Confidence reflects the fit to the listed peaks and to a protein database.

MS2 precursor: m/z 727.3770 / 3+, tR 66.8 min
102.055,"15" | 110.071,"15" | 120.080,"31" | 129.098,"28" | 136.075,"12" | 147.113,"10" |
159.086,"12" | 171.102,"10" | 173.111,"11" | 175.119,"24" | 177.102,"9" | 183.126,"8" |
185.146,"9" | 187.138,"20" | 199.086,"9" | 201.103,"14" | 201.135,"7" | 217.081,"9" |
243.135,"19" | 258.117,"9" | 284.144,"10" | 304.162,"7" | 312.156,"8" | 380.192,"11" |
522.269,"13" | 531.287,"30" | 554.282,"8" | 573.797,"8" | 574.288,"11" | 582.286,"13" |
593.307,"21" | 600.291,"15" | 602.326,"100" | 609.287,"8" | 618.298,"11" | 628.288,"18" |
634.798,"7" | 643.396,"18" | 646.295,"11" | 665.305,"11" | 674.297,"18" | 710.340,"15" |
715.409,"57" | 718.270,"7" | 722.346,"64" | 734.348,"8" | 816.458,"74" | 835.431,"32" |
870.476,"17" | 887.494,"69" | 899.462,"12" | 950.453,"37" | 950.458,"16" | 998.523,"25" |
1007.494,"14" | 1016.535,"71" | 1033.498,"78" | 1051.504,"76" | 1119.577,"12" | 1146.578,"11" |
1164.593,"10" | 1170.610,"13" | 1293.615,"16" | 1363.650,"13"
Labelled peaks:
- y(1) +R, 175.119
- y(2) +E, 304.162
- y(4) +NL, 531.287
- y(5) +A, 602.326
- y(6) +I, 715.409
- y(7) +T, 816.458
- y(8) +A, 887.494
- y(9) +E, 1016.535
- b(2) +LE, 243.135
- b(3) +H, 380.192
- b(5) +AA, 522.269
- b(6) +A, 593.307
- b(7) +E, 722.346
- b(8) +I, 835.431
- b(9) +D, 950.458
- b(10) +T, 1051.504
- b(11) +L, 1164.593
- y(8)-NH3, 870.476
- y(9)-H2O, 998.523
- b(10)-H2O, 1033.498
- b(11)-H2O, 1146.578
- b(11)-H2O++, 573.797
- internal DT, 217.081
- immonium E, 102.055
- immonium H, 110.071
Candidate: LEHAAAEIDTLEATIANLER - confident, 99%
Modifications: none
Monoisotopic mass: 2179.1121 Da
Backbone bonds with an ion: 16 of 19
Precursor neutral mass: 2179.109 Da

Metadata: Digested with trypsin.